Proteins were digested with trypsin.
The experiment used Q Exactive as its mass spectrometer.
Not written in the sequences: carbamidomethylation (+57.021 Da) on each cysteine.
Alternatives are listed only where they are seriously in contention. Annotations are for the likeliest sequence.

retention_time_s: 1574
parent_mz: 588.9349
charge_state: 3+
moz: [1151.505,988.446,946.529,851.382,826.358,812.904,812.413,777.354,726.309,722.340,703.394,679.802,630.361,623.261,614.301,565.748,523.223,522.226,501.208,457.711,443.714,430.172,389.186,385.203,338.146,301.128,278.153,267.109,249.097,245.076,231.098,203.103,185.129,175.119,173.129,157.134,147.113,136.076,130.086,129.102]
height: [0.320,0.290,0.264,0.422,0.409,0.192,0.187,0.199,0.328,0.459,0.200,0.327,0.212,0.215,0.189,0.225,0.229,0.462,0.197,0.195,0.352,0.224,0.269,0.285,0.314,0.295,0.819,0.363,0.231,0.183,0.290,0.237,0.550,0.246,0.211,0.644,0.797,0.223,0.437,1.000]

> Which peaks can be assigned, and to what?
129.102 = y1-H2O, 278.153 = y2, 147.113 = y1, 157.134 = a2, 185.129 = b2, 522.226 = y4, 722.340 = y6, 130.086 = y1-NH3, 851.382 = y7, 826.358 = y13²⁺, 267.109 = int EH, 726.309 = y11²⁺, 679.802 = b11²⁺, 1151.505 = y9, 338.146 = int AEH, 301.128 = int HY, 988.446 = y8, 389.186 = b6²⁺, 249.097 = int EH-H2O, 565.748 = b9²⁺, 430.172 = int EHY, 136.076 = immonium Y, 777.354 = b6, 501.208 = int AEHY, 457.711 = b7²⁺, 614.301 = b5, 245.076 = int DE

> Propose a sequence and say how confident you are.
#1 IAEHYYHESIDEMK, probability 99%

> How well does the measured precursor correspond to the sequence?
Theoretical m/z 588.9348; mass error +0.2 ppm.

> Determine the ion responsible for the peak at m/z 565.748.
That peak, m/z 565.748, is b9²⁺: the first 9 residues (IAEHYYHES), charge 2+.

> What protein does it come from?
Bacterioferritin (bfrA, Q70Z03), residues 42 to 55.